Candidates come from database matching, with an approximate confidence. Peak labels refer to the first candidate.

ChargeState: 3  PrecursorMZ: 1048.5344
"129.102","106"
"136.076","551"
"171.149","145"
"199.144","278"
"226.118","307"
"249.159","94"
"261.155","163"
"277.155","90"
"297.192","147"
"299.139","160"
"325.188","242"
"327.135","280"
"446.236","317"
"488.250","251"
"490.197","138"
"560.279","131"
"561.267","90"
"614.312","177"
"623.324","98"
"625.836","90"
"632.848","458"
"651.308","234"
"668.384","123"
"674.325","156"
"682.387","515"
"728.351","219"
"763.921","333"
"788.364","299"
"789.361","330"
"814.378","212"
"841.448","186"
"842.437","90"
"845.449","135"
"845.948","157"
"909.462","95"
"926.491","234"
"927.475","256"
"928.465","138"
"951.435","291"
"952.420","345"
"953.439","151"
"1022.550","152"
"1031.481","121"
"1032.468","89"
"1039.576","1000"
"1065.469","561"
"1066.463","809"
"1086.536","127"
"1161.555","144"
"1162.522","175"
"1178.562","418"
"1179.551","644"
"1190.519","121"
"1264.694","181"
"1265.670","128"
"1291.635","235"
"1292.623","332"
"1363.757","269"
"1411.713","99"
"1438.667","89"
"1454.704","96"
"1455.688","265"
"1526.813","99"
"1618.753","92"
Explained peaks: 261.155 is y2 | 446.236 is y4 | 560.279 is y5 | 674.325 is y6 | 788.364 is y7 | 951.435 is y8 | 1065.469 is y9 | 1178.562 is y10 | 1291.635 is y11 | 1454.704 is y12 | 199.144 is b2 | 926.491 is b8 | 1039.576 is b9 | 1264.694 is b12 | 632.848 is b12(2+) | 1363.757 is b13 | 682.387 is b13(2+) | 1526.813 is b14 | 763.921 is b14(2+) | 845.449 is b15(2+) | 129.102 is y1-18 | 909.462 is b8-17 | 1022.550 is b9-17 | 171.149 is a2 | 226.118 is internal-PAG | 249.159 is internal-YI-28 | 277.155 is internal-YI | 299.139 is internal-YY-28 | 325.188 is internal-PAGV | 327.135 is internal-YY | 488.250 is internal-PAGVY | 490.197 is internal-YYY | 136.076 is imm(Y) | 845.948 is b15(2+) isotope
Likeliest peptide: VVINKNEELPAGVYYYIINYNNNGQNK
Confidence in the match: firm, 99%
PTMs: none
Error: +2.9 ppm
Share of listed intensity explained: 59%
Bonds covered: 16 of 26
Organism: Cellulophaga lytica
Order not fixed by the main ion series: I3-E8, P10-G12, G24-Q25, N26-K27

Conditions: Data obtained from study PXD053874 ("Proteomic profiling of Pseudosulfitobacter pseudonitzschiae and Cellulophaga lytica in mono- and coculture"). The study's record names Cellulophaga lytica and Pseudosulfitobacter pseudonitzschiae. Sample details: material: cells from agar colonies; medium: RMAR agar (1.2% agar). Proteolysis: trypsin. Acquired on Orbitrap Exploris 480 with HCD.